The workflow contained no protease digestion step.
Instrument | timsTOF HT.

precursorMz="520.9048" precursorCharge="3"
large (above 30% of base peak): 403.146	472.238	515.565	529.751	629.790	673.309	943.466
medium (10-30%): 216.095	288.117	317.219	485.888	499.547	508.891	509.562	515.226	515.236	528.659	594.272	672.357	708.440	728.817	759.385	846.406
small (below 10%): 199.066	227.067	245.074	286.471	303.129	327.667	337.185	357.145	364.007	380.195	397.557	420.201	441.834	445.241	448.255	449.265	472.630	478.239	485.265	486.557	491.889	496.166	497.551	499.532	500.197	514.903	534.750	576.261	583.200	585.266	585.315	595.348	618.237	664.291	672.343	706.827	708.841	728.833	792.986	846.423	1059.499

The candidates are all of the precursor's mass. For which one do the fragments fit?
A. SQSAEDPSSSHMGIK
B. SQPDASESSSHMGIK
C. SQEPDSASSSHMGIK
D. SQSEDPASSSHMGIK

A, sequence SQSAEDPSSSHMGIK. The counts of b and y ions that match are 16 for A, 9 for B, 9 for C and 11 for D.

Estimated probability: 99%
Peak labels:
673.309: y13 2+
472.238: y9 2+
943.466: y9
529.751: y10 2+
515.565: prec-NH3 3+ 13C
629.790: y12 2+
403.146: internal SAED
515.226: prec-NH3 3+
594.272: y11 2+
759.385: y7
288.117: internal SAE
846.406: y8
317.219: y3
515.236: prec-H2O 3+ 13C
728.817: y14-NH3 2+
216.095: b2
664.291: y13-H2O 2+
514.903: prec-H2O 3+
491.889: y14 3+
303.129: b3
672.343: y6
585.315: y5
357.145: b4-NH3
585.266: y11-H2O 2+
618.237: b6
327.667: y6-H2O 2+
380.195: y7 2+
448.255: y4